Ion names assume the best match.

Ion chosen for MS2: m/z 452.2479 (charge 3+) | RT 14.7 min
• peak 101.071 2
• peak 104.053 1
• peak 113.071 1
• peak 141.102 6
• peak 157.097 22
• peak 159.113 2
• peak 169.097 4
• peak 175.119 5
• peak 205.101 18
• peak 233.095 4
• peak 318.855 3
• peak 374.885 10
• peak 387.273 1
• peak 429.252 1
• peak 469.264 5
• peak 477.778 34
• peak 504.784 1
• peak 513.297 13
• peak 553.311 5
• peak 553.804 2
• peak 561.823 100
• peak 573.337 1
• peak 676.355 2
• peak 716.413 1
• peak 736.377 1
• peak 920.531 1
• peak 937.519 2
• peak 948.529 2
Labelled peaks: 175.119 y1, 387.273 y3, 573.337 y5, 429.252 y7²⁺, 477.778 y8²⁺, 513.297 y9²⁺, 561.823 y10²⁺, 374.885 y10³⁺, 233.095 b2, 937.519 y8-NH3, 469.264 y8-NH3²⁺, 504.784 y9-NH3²⁺, 553.311 y10-NH3²⁺, 205.101 a2, 141.102 internal PA-CO, 169.097 internal PA, 101.071 immonium Q, 104.053 immonium M
Putative peptide: TMPAPQRGEIVR
Posterior probability: 99%
Monoisotopic mass: 1353.7187 Da; Matched intensity: 85%; Backbone bonds with an ion: 7 of 11; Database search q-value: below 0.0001; From protein: aldehyde dehydrogenase (NAD(+)) (Celly_1128, F0RFK8); Residues: 77-88; Species: Cellulophaga lytica; Order not fixed by the main ion series: T1-M2, Q6-R7, G8-E9, I10-V11

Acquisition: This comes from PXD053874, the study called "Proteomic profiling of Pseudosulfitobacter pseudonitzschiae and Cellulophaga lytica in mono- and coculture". Species listed for the study: Cellulophaga lytica and Pseudosulfitobacter pseudonitzschiae. Recorded for this sample: material: cells from agar colonies; medium: RMAR agar (1.2% agar). For digestion, trypsin was used. Instrument = Orbitrap Exploris 480; fragmentation = HCD.